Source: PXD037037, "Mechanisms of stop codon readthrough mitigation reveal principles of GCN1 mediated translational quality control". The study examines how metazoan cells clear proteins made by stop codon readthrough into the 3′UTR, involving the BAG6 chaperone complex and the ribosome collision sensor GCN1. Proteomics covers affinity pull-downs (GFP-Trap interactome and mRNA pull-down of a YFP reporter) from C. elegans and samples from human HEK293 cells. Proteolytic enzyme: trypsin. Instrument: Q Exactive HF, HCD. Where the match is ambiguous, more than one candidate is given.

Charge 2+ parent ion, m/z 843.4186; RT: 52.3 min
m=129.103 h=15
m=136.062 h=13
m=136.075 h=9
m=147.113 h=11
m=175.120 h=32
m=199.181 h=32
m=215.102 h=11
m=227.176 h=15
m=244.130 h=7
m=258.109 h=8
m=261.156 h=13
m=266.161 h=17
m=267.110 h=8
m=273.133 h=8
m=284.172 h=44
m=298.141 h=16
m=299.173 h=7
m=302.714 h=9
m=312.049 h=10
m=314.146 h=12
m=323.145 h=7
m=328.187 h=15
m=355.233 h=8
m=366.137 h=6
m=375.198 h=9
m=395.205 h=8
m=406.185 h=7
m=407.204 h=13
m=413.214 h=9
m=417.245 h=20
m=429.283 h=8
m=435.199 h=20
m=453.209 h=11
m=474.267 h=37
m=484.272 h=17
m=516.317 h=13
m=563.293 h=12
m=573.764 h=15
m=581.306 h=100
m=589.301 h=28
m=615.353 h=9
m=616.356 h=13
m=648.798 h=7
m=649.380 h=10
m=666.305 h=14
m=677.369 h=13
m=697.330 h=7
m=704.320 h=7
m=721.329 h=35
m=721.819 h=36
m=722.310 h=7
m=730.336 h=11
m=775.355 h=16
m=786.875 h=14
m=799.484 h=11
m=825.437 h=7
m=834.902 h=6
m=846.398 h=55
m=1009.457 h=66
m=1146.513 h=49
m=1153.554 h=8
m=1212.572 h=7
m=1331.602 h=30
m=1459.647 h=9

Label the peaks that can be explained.
136.075 → imm Y
175.120 → y1
199.181 → a2
215.102 → internal-DV
227.176 → b2
258.109 → internal-AAD
299.173 → internal-IQG
314.146 → internal-QGQ
323.145 → internal-GQH
355.233 → b3
375.198 → y3
474.267 → y4
573.764 → y10 2+
589.301 → y5
649.380 → a6
666.305 → y12 2+
677.369 → b6
704.320 → y6
721.329 → y13-H2O 2+
721.819 → y13-NH3 2+
730.336 → y13 2+
775.355 → y7
786.875 → y14 2+
834.902 → precursor-NH3 2+
846.398 → y8
1009.457 → y9
1146.513 → y10
1212.572 → b11
1331.602 → y12
1459.647 → y13

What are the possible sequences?
- LIQGQHYAADDVAER, 99%